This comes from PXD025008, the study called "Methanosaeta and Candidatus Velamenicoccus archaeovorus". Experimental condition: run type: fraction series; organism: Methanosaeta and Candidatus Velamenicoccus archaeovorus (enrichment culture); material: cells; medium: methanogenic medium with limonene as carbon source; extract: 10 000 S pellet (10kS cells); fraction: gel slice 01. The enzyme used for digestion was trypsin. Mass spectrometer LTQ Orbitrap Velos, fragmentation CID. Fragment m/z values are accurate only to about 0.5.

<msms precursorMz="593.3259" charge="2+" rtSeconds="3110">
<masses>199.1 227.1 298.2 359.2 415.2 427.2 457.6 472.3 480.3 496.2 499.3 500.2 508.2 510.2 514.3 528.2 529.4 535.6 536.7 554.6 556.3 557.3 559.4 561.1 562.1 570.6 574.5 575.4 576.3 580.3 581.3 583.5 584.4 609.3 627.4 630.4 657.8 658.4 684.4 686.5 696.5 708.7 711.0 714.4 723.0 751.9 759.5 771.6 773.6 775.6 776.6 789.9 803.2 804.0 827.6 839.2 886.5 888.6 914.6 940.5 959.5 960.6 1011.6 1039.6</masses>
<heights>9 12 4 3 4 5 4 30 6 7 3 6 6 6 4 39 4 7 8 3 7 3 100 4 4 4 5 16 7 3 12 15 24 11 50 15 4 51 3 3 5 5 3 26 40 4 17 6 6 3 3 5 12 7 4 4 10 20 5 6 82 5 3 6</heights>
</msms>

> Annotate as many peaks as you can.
{"y4": 472.3, "y5": 559.4, "y6": 658.4, "y7": 771.6, "y8": 886.5, "y9^2+": 508.2, "b4": 415.2, "b5": 528.2, "b6": 627.4, "b7": 714.4, "b10": 1011.6, "b5-H2O": 510.2, "b6-H2O": 609.3, "b7-H2O": 696.5, "precursor-H2O^2+": 584.4, "b5 M+1": 529.4}

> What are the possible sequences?
GLEDLVSPTVR (confidence 98%)